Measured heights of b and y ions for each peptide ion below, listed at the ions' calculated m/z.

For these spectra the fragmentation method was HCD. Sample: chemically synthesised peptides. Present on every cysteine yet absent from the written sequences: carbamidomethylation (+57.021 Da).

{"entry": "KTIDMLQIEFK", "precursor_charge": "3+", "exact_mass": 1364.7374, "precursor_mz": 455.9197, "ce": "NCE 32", "Mz": [147.113, 229.634, 230.150, 268.658, 294.181, 332.687, 343.234, 351.696, 389.229, 423.224, 458.261, 536.308, 589.301, 664.366, 702.385, 777.451, 830.444, 908.491, 943.528], "int": [39, 1, 5, 3, 100, 1, 10, 1, 1, 31, 69, 55, 88, 35, 18, 7, 5, 1, 1], "assignment": ["y1", "b4^2", "b2", "y4^2", "y2", "y5^2", "b3", "b6^2", "y6^2", "y3", "b4", "y4", "b5", "y5", "b6", "y6", "b7", "y7", "b8"]}

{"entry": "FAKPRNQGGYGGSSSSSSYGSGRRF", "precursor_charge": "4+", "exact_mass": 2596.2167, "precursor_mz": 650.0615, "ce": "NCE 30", "Mz": [219.113, 357.706, 478.757, 552.265, 560.288, 595.781, 639.297, 682.813, 704.342, 711.324, 718.662, 739.835, 751.013, 793.711, 817.390, 821.366, 849.877, 878.388], "int": [5, 1, 2, 2, 4, 19, 3, 4, 2, 5, 2, 28, 100, 22, 12, 4, 4, 4], "assignment": ["b2", "b6^2", "b9^2", "y10^2", "b10^2", "y11^2", "y12^2", "y13^2", "b14^2", "y14^2", "y21^3", "y15^2", "y22^3", "y23^3", "y24^3", "y16^2", "y17^2", "y18^2"]}

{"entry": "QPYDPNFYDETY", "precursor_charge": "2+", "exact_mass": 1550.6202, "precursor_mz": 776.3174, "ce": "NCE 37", "Mz": [182.081, 283.129, 504.209, 715.305, 862.373], "int": [100, 55, 9, 37, 34], "assignment": ["y1", "y2", "b4", "b6", "b7"]}

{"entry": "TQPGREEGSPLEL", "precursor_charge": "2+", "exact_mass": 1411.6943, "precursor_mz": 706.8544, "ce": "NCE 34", "Mz": [132.102, 230.114, 261.145, 327.166, 335.169, 374.229, 471.281, 471.717, 520.244, 540.289, 558.313, 576.786, 592.301, 669.331, 798.374, 855.396, 873.420, 942.428, 1029.521, 1039.480, 1086.543, 1152.564, 1183.595, 1281.607], "int": [12, 75, 8, 1, 1, 2, 18, 4, 6, 2, 1, 2, 4, 3, 5, 4, 1, 32, 1, 1, 3, 19, 100, 5], "assignment": ["y1", "b2", "y2", "b3", "b6^2", "y3", "y4", "b9^2", "b10^2", "b5", "y5", "b11^2", "y11^2", "b6", "b7", "b8", "y8", "b9", "y9", "b10", "y10", "b11", "y11", "b12"]}

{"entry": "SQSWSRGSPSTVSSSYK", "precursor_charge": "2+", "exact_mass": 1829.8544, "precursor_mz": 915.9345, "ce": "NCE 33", "Mz": [147.113, 216.098, 303.130, 310.176, 397.208, 484.240, 487.228, 530.744, 571.272, 581.268, 628.318, 630.802, 670.341, 671.833, 674.318, 732.342, 761.350, 764.873, 771.388, 789.364, 808.389, 872.418, 876.396, 955.473, 1042.505, 1060.481, 1099.527, 1161.528, 1260.597, 1342.660, 1347.629, 1434.661, 1521.693, 1615.771, 1684.756], "int": [55, 45, 17, 84, 50, 53, 3, 3, 100, 18, 3, 12, 18, 3, 8, 19, 3, 10, 11, 9, 25, 3, 72, 43, 7, 18, 15, 39, 51, 7, 29, 19, 26, 4, 10], "assignment": ["y1", "b2", "b3", "y2", "y3", "y4", "b9^2", "b10^2", "y5", "b11^2", "y12^2", "b12^2", "y6", "y13^2", "b13^2", "b6", "b15^2", "y14^2", "y7", "b7", "y15^2", "y16^2", "b8", "y9", "y10", "b10", "y11", "b11", "b12", "y13", "b13", "b14", "b15", "y15", "b16"]}

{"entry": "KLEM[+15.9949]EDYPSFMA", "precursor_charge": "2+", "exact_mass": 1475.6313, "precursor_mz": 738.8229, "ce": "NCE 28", "Mz": [221.095, 368.164, 371.229, 463.202, 511.729, 552.249, 555.245, 628.779, 694.299, 762.334, 925.397, 1109.482, 1256.550], "int": [100, 11, 5, 14, 10, 44, 7, 9, 7, 26, 98, 49, 73], "assignment": ["y2", "y3", "b3", "b7^2", "b8^2", "y5", "b9^2", "b10^2", "b11^2", "b6", "b7", "b9", "b10"]}

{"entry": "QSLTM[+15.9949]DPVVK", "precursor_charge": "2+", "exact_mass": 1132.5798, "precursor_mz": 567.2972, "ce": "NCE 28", "Mz": [147.113, 216.098, 246.181, 329.182, 345.250, 403.210, 430.230, 442.302, 459.752, 557.329, 577.265, 692.292, 704.365, 805.412, 888.413, 918.496, 987.482, 1005.529], "int": [44, 20, 34, 9, 4, 39, 2, 100, 12, 39, 1, 7, 50, 69, 3, 32, 3, 15], "assignment": ["y1", "b2", "y2", "b3", "y3", "y7^2", "b4", "y4", "y8^2", "y5", "b5", "b6", "y6", "y7", "b8", "y8", "b9", "y9"]}